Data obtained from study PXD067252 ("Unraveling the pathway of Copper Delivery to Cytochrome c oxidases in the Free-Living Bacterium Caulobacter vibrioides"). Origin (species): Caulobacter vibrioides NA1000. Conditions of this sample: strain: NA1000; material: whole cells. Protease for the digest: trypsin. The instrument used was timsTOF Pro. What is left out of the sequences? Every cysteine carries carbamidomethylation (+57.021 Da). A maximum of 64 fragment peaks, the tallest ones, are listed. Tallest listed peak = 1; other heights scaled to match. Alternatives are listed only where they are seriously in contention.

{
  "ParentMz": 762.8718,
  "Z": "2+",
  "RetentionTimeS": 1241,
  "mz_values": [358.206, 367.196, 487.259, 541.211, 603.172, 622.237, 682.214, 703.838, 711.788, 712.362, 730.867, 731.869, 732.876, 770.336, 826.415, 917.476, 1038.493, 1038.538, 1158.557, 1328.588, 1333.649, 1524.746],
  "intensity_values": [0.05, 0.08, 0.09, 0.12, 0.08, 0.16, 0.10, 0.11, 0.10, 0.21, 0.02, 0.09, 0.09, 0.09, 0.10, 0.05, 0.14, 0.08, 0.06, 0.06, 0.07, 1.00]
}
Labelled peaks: 367.20 -> y3, 826.42 -> y8, 1038.49 -> y10, 358.21 -> b4, 487.26 -> b5, 1158.56 -> b12, 1524.75 -> precursor
First choice: KATGEPDAM(ox)AIGYGK
Est. probability: 0.90
Calculated mass: 1523.7290 Da
Intensity explained: 51%
Cleavages seen: 4 of 14
Observed mass: 1523.729 Da
Order taken from the database: K1-G4, P6-D7, A8-G12, Y13-K15